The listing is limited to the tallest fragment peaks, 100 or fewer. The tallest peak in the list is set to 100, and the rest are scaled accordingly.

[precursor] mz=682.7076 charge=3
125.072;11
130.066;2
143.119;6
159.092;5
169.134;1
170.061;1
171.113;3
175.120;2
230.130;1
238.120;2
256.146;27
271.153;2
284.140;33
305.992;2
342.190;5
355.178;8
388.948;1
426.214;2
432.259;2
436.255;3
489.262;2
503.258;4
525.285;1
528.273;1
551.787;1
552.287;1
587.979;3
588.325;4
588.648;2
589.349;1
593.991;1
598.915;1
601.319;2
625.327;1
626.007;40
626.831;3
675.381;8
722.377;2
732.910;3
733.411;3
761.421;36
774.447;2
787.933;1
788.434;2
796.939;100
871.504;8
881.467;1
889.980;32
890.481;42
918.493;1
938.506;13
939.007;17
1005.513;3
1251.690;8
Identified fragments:
175.12  y1
432.26  y4
675.38  y7
774.45  y8
871.50  y9
436.26  y9^2+
1251.69  y12
732.91  y14^2+
761.42  y15^2+
796.94  y16^2+
889.98  y17^2+
938.51  y18^2+
626.01  y18^3+
171.11  b2
525.29  b5
787.93  y16-H2O^2+
788.43  y16-NH3^2+
881.47  y17-NH3^2+
143.12  a2
256.15  PW-CO internal
271.15  GGR internal
284.14  PW internal
342.19  AGGR internal
355.18  PWA internal
625.33  PWAGGR internal
159.09  W immonium
733.41  y14^2+ iso1
890.48  y17^2+ iso1
939.01  y18^2+ iso1
Peptide matches:
* AVPWAGGRPPWPVSGVLGSR (99%)
Mass error: +2.5 ppm; From protein: Small ribosomal subunit protein mS38 (AURKAIP1, Q9NWT8); Neutral mass: 2045.101 Da; Order not fixed by the main ion series: A1-V2, G7-R8, P9-W11, S14-V16, L17-S19

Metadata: The sample comes from Homo sapiens. Enzyme: trypsin. Spectra were acquired by HCD fragmentation.